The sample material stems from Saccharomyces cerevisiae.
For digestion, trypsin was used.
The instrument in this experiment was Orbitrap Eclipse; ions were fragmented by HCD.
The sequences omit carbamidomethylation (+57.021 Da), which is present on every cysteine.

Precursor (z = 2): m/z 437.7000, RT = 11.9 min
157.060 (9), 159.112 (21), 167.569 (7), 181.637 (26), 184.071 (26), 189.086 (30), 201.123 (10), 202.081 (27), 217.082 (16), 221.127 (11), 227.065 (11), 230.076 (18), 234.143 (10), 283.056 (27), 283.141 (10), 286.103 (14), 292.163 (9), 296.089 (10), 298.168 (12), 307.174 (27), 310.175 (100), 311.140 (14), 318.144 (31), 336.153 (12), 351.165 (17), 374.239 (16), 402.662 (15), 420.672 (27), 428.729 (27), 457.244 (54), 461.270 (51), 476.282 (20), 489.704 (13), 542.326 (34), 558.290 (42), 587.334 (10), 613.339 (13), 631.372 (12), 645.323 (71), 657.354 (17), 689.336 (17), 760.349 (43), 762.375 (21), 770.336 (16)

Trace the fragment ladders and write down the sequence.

Precursor at m/z 437.7000 and 2+, hence neutral mass 873.385 Da.

The y-ion series, read from the C-terminus, with a start of 19.018 (water plus a proton):
y2 310.175: +291.157 = a gap that may be K + Y (this step gives no order)
y3 457.244: +147.069 = F
y4 558.290: +101.046 = T
y5 645.323: +87.033 = S
y6 760.349: +115.026 = D
The whole peptide (MH+) lies 114.04 above the last y ion, matching N

So far the sequence reads NDSTF[291.157 Da], with masses in place of the unread parts.

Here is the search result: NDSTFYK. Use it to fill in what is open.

YK weighs 291.158, for the gap of 291.157.
Total: 873.387 Da calculated, 873.385 Da from the precursor.

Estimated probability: 99%
Ions assigned: {"310.175": "y_2+", "645.323": "y_5+", "457.244": "y_3+", "760.349": "y_6+", "558.290": "y_4+", "318.144": "int(STF-H2O)", "202.081": "a_2+", "230.076": "b_2+", "336.153": "int(STF)", "292.163": "y_2-H2O+"}